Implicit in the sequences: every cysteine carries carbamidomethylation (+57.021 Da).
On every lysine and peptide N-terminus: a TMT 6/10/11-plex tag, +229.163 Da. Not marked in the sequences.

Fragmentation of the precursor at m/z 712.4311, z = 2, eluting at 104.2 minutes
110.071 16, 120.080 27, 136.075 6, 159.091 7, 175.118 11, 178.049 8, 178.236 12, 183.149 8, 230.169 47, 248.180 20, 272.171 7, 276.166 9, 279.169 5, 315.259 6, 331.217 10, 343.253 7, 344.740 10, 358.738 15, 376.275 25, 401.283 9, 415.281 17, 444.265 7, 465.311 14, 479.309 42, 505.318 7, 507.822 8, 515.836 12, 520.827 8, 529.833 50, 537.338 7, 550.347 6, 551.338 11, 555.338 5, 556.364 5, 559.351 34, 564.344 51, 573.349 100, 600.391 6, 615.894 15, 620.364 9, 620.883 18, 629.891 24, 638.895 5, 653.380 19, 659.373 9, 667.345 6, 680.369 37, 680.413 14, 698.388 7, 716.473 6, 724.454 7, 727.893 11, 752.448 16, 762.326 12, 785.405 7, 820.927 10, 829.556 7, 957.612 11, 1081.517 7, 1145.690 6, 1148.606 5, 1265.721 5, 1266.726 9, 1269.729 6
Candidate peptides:
1. KELQTSIF | 0.95
Formula: C60[13C]8H112N12[15N]2O18; Calculated monoisotopic mass: 1422.8488 Da; Share of listed intensity explained: 43%; Backbone bonds with an ion: 6 of 7; Protein: ER membrane protein complex subunit 3 (EMC3, A0ABI7WZW1); Residues: 254-261; Organism: Felis catus; Measured neutral mass: 1422.848 Da; Stretches of unproven order: K1-E2
Annotated peaks:
- b6²⁺, 573.349
- b6-H2O²⁺, 564.344
- b5²⁺, 529.833
- whole tag, 230.169
- b4²⁺, 479.309
- imm(F), 120.080
- b7²⁺, 629.891
- b7-H2O²⁺, 620.883
- b4, 957.612
- b5-H2O²⁺, 520.827
- b3, 829.556
- b2, 716.473
- b6, 1145.690
- y2, 279.169

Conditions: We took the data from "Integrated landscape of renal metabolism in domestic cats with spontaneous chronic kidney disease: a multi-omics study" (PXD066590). The material is from Felis catus. Protein digestion was performed with trypsin. Spectra from Orbitrap Fusion Lumos.